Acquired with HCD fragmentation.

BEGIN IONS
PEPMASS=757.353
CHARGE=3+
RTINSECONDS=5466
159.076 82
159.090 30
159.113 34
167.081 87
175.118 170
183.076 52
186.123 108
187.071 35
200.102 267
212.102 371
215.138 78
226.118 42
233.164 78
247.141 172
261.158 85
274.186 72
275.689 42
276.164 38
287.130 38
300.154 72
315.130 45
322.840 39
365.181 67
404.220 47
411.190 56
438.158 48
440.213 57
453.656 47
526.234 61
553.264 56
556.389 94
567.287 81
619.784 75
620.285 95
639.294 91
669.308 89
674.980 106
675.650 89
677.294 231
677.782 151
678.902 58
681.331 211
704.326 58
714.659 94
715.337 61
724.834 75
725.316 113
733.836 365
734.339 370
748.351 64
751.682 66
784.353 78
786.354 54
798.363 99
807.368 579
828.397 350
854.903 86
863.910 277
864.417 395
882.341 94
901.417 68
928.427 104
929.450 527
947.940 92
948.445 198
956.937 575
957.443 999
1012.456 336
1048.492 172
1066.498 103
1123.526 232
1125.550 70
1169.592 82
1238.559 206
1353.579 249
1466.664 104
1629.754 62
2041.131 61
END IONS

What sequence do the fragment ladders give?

The precursor ion (m/z 757.353, charge 3+) has a neutral mass of 2269.037 Da.

y ladder, starting at 19.018 for water plus a proton, read from the C-terminus:
y1 175.118: +156.100 = R
y2 276.164: +101.046 = T
y3 404.220: +128.056 = Q
y4 567.287: +163.067 = Y
y5 681.331: +114.044 = N
y6 828.397: +147.066 = F
y7 929.450: +101.053 = T
y8 1066.498: +137.048 = H
y9 1123.526: +57.028 = G
y10 1238.559: +115.033 = D
y11 1353.579: +115.020 = D
y12 1466.664: +113.085 = L/I
The last y ion falls 803.38 short of MH+, which corresponds to a stretch of undetermined residues

Sequence with mass gaps: [803.38 Da]LDDGHTFNYQTR. Mass does not tell L from I, so L stands for either.

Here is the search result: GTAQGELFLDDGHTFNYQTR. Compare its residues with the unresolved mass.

GTAQGELF accounts for the 803.38 gap (calc. 803.381).
Total: 2269.040 Da calculated, 2269.037 Da from the precursor.

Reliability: 99%
Interpreted peaks: 957.443 -> y16(2+) M+1 | 807.368 -> y13(2+) | 956.937 -> y16(2+) | 929.450 -> y7 | 864.417 -> y14(2+) M+1 | 212.102 -> b3-H2O | 734.339 -> y12(2+) M+1 | 733.836 -> y12(2+) | 828.397 -> y6 | 1012.456 -> y17-NH3(2+) | 863.910 -> y14(2+) | 200.102 -> int(AQ) | 1353.579 -> y11 | 1123.526 -> y9 | 677.294 -> y11(2+) | 681.331 -> y5 | 1238.559 -> y10 | 948.445 -> y16-H2O(2+) M+1 | 175.118 -> y1 | 725.316 -> y12-NH3(2+) | 928.427 -> y15(2+) | 1466.664 -> y12 | 1066.498 -> y8 | 798.363 -> y13-H2O(2+) | 620.285 -> y10(2+) M+1 | 947.940 -> y16-H2O(2+) | 854.903 -> y14-H2O(2+) | 261.158 -> int(LF) | 159.076 -> b2 | 567.287 -> y4 | 233.164 -> int(LF-CO) | 724.834 -> y12-H2O(2+) | 619.784 -> y10(2+) | 300.154 -> int(GEL) | 751.682 -> precursor-NH3(3+) | 553.264 -> y9-H2O(2+) | 786.354 -> b15-H2O(2+) | 404.220 -> y3 | 315.130 -> int(QGE) | 276.164 -> y2 | 187.071 -> int(GE)